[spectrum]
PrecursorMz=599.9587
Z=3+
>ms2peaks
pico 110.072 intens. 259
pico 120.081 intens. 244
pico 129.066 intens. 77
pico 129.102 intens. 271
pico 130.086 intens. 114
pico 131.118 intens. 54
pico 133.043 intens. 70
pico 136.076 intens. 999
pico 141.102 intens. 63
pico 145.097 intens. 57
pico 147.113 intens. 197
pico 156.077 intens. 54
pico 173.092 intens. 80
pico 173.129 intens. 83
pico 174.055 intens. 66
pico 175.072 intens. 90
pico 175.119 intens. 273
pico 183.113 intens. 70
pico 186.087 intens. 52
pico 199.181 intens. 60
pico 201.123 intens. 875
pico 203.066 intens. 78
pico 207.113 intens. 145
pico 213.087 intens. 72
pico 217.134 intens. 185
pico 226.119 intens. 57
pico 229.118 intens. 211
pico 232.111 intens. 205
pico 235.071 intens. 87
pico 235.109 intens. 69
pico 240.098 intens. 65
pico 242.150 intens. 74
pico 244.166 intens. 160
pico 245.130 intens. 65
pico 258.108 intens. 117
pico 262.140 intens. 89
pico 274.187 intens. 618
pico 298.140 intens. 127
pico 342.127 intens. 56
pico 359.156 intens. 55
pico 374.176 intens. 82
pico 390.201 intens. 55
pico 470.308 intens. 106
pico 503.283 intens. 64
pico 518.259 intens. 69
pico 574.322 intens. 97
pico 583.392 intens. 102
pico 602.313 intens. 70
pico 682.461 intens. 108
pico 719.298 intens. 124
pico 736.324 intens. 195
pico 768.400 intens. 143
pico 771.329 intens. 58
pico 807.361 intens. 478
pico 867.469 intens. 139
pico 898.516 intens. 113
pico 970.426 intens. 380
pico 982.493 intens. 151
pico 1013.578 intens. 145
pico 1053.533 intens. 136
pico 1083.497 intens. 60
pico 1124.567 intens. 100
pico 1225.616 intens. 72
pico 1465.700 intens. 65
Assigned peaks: 147.113 = y1+, 262.140 = y2+, 390.201 = y3+, 503.283 = y4+, 574.322 = y5+, 768.400 = y7+, 867.469 = y8+, 982.493 = y9+, 1053.533 = y10+, 1124.567 = y11+, 1225.616 = y12+, 203.066 = b2+, 129.102 = y1-H2O+, 130.086 = y1-NH3+, 518.259 = y10-H2O++, 1465.700 = y14-NH3+, 298.140 = b3-H2O+, 175.072 = a2+, 258.108 = int AAD, 359.156 = int QET, 110.072 = imm H
Possible identities:
  DSIQETAADVGHAIQDK - 0.99
Modified residues: none
Formula: C74H120N22O30
Calculated monoisotopic mass: 1796.8541 Da
Share of listed intensity explained: 25%
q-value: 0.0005
Observed mass: 1796.854 Da

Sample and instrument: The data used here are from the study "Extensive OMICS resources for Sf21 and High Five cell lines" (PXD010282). Organisms in this study: Spodoptera frugiperda and Trichoplusia ni. Recorded for this sample: strain: Sf21; material: cells; extract: tryptic peptides, high pH reversed-phase prefractionated; method: MaxQuant Andromeda peak list, HCD FTMS. Peptides were generated by digestion with trypsin. These are deconvoluted peaks, so an ion of higher charge, the precursor included, can appear at its 1+ m/z.